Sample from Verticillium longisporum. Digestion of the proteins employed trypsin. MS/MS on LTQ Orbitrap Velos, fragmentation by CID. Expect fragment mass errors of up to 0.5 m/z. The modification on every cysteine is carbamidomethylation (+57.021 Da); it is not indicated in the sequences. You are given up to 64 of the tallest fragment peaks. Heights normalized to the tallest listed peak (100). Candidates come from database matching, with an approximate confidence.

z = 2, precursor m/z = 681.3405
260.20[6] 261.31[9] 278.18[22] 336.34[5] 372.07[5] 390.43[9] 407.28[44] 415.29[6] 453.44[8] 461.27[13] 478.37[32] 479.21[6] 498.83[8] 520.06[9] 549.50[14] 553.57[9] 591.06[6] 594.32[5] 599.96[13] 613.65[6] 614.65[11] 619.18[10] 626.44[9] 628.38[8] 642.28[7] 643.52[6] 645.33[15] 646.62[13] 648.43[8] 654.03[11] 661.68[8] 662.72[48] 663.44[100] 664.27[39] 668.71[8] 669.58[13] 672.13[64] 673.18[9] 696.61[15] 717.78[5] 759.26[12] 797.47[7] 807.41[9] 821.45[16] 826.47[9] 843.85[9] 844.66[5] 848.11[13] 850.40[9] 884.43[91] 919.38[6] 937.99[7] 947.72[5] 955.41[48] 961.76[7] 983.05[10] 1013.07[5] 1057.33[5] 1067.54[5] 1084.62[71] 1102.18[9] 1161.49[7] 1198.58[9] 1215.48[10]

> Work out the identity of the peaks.
b2-NH3 (261.31), b2 (278.18), y3 or b3 (407.28), b4-NH3 or y4-NH3 (461.27), y4 or b4 (478.37), y5 (549.50), y11^2+ (599.96), b6-H2O (648.43), precursor-H2O^2+ (672.13), y6 (696.61), y7 (797.47), y8 or b8 (884.43), b9 or y9 (955.41), y10-NH3 (1067.54), y10 (1084.62), y11 or b11-NH3 (1198.58), b11 (1215.48)

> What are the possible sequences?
{"YNEASTFAAFIK": "almost certain"}